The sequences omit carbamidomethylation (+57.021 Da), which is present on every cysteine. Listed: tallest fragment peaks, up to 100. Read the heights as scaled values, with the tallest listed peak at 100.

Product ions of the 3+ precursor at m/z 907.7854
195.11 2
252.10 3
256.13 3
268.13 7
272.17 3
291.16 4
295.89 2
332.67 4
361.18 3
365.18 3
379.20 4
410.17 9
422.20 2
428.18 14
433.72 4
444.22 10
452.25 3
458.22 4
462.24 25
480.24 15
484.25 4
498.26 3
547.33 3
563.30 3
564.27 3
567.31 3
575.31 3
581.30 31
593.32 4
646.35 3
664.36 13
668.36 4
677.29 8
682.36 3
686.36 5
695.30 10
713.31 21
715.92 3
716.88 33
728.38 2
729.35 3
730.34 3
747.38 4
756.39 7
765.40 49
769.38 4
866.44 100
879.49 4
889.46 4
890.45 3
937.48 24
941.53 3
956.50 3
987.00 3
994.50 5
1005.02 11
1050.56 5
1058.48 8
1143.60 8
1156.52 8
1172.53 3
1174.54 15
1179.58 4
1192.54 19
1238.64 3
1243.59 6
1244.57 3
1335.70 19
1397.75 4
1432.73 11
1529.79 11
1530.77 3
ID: DGPASPSTPPPSTPPPSTLAPSTPPPDR
Posterior probability: 0.99
Other contenders: none
Mods: none
Calculated monoisotopic mass: 2720.3293 Da
Error: +1.8 ppm
Bond coverage: 14 of 27
Organism: Frankia alni
Measured neutral mass: 2720.334 Da
Residues whose order the peaks leave open: D1-S5, P6-T8, P10-T13, S17-T18, P25-R28
Ion assignments:
ion	m/z
int(PP)	195.11
b3-H2O	252.10
int(PAS)	256.13
y5²⁺	291.16
y6-H2O²⁺	332.67
int(PPPS)	379.20
b5-H2O	410.17
b5	428.18
y8²⁺	433.72
int(PSTPP)	480.24
y4	484.25
y5-H2O	563.30
y5-NH3	564.27
int(PPSTLA)	567.31
y5	581.30
y13²⁺	668.36
y6	682.36
b8-H2O	695.30
b8	713.31
y14²⁺	716.88
y15-H2O²⁺	756.39
y15²⁺	765.40
y7	769.38
y8	866.44
y9	937.48
y19²⁺	956.50
y20²⁺	1005.02
y10	1050.56
b13-H2O	1174.54
b13	1192.54
y12	1238.64
y13	1335.70
y14	1432.73
y15	1529.79

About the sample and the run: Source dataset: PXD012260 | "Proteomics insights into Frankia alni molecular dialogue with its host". organism=Frankia alni ACN14a. Proteolytic enzyme: trypsin. The instrument used was Q Exactive.